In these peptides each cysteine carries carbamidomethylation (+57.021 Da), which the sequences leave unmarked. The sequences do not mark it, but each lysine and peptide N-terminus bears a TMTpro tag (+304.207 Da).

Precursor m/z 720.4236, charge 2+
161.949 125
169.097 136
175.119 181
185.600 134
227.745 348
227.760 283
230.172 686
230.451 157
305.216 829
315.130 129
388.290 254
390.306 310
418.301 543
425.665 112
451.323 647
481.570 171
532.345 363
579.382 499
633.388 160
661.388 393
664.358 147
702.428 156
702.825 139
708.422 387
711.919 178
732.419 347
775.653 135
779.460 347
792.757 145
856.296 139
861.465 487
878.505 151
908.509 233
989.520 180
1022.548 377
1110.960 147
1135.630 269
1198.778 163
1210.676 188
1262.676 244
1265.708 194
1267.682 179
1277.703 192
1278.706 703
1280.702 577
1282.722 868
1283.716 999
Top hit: LNEAEQK 0.99
Formula: C50[13C]14H108N12[15N]4O20 | Error: +3.4 ppm | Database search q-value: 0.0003 | Protein's organism: Homo sapiens | Residues whose order the peaks leave open: none
Ions assigned: [(305.216, "cleaved tag"), (451.323, "y1"), (418.301, "b1"), (579.382, "y2"), (861.465, "b5"), (661.388, "b3"), (708.422, "y3"), (1022.548, "y6"), (532.345, "b2"), (732.419, "b4"), (779.460, "y4"), (390.306, "a1"), (908.509, "y5"), (989.520, "b6"), (711.919, "parent-NH3++"), (633.388, "a3"), (315.130, "int(NEA)")]

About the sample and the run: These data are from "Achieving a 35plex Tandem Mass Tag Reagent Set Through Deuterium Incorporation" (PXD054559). The sample is from Homo sapiens. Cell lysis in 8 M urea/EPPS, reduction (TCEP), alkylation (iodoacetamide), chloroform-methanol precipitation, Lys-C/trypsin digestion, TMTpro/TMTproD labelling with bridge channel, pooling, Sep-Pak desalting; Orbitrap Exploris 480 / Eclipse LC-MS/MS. Sample details: material: cells. Protein cleavage by trypsin. Note that fragmentation was by HCD.